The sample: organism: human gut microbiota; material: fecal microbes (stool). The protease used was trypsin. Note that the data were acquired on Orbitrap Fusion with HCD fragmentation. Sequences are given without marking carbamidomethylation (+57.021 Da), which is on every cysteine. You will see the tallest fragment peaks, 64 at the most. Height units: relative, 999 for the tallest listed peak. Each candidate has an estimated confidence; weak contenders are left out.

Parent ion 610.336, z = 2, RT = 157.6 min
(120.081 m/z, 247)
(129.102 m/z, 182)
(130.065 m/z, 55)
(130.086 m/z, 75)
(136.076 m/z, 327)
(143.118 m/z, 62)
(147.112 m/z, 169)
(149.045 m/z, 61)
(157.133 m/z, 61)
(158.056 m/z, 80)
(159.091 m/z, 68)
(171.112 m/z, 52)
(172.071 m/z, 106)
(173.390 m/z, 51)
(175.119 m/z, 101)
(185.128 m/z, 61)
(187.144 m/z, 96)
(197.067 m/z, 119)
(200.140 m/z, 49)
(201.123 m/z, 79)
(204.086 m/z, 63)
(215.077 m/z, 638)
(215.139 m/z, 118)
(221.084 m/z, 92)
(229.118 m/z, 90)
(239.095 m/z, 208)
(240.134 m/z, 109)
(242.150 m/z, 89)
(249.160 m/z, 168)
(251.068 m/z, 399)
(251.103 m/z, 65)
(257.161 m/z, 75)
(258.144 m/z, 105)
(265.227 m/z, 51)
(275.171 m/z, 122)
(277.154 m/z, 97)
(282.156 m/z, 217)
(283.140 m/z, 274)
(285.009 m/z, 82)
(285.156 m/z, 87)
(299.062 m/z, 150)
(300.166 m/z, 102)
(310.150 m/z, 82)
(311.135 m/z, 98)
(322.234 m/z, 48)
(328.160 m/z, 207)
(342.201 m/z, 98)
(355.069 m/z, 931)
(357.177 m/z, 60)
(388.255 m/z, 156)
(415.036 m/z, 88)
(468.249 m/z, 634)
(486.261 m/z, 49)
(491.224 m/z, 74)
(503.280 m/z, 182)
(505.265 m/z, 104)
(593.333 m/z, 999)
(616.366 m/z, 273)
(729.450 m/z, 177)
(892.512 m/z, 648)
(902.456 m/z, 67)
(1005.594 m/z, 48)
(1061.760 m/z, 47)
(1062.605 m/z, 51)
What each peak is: 147.112: y1; 275.171: y2; 388.255: y3; 503.280: y4; 616.366: y5; 729.450: y6; 892.512: y7; 1005.594: y8; 158.056: b1; 215.077: b2; 328.160: b3; 491.224: b4; 129.102: y1-H2O; 130.086: y1-NH3; 257.161: y2-H2O; 258.144: y2-NH3; 197.067: b2-H2O; 310.150: b3-H2O; 311.135: b3-NH3; 300.166: a3; 342.201: int. IID; 357.177: int. DLQ; 505.265: int. YIID; 136.076: imm. Y
Proposed sequence: (carb)-NGIYIIDLQK
Chance of being right: 0.85
Could also be: -
Formula: C55H90N14O17
Calculated monoisotopic mass: 1218.6608 Da
Matched intensity: 40%
Bonds covered: 9 of 9
Neutral mass: 1218.657 Da